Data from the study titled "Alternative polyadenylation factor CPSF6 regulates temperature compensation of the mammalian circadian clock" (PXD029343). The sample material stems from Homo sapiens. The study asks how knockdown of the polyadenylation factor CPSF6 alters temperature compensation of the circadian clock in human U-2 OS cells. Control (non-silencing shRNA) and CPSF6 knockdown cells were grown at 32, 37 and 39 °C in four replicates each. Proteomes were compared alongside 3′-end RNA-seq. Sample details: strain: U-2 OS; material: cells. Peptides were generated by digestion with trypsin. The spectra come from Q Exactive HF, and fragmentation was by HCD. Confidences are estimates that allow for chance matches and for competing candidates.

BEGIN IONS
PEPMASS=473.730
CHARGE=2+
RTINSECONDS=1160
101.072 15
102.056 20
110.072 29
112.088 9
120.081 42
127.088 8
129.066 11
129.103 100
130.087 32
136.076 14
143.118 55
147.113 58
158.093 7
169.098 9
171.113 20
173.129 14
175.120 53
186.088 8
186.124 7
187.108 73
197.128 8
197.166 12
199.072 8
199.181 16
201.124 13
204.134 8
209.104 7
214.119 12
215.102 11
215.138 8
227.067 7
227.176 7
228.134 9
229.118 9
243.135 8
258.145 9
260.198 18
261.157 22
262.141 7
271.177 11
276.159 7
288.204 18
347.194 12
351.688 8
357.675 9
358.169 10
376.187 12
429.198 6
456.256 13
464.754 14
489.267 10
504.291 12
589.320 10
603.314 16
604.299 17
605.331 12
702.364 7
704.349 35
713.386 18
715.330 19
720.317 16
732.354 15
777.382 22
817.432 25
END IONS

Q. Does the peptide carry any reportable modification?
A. The answer is no.

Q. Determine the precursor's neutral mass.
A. Take the m/z, subtract 1.00728, multiply what remains by 2, and you get 945.445 Da.

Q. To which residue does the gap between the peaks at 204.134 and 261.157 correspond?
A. The gap amounts to 57.023; the matching residue is glycine (G) at residue mass 57.021.

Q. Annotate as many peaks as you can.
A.
Q immonium: 101.072
y1-H2O: 129.103
y1-NH3: 130.087
y1: 147.113
y2-H2O: 186.124
a2: 187.108
y2: 204.134
b2: 215.102
y3: 261.157
y7-H2O++: 357.675
y4-H2O: 358.169
y4: 376.187
y5: 489.267
y6: 604.299
y7-NH3: 715.330
y7: 732.354

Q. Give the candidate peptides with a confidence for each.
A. DVQDLDGGK
Chance of being right: 99%
Lower-ranked matches: none in contention
Probable co-eluting peptide: KIDLEAEK/2 at m/z 473.27, with y3 347.194, y5 589.320, y6 704.349, y7 817.432